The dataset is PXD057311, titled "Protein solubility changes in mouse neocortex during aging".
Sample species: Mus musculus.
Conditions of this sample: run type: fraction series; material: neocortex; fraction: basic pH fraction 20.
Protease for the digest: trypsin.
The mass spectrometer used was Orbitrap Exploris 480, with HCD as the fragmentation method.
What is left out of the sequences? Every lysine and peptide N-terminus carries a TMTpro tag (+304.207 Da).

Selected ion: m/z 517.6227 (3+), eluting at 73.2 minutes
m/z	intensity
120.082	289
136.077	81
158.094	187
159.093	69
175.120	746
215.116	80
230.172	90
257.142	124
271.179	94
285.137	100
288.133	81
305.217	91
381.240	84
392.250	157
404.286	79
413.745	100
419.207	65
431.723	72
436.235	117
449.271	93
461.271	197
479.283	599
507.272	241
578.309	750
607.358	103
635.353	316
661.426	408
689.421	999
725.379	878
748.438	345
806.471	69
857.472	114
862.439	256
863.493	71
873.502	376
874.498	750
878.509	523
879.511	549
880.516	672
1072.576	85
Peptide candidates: {"SSPLHFAAGFGR": 0.99}
Modifications: only the fixed ones | Error: +8.8 ppm | Bonds covered: 8 of 11 | From protein: Poly [ADP-ribose] polymerase tankyrase-1 (Tnks, Q6PFX9) | Location: 210-221 | Protein's organism: Mus musculus | Neutral mass: 1549.846 Da
Labelled peaks: 175.12 [y1]; 436.24 [y4]; 507.27 [y5]; 578.31 [y6]; 725.38 [y7]; 862.44 [y8]; 431.72 [y8++]; 1072.58 [y10]; 392.25 [b1]; 479.28 [b2]; 689.42 [b4]; 413.75 [b5++]; 158.09 [y1-NH3]; 215.12 [y2-NH3]; 419.21 [y4-NH3]; 461.27 [b2-H2O]; 661.43 [a4]; 257.14 [HF-CO internal]; 285.14 [HF internal]; 120.08 [imm(F)]; 305.22 [whole tag]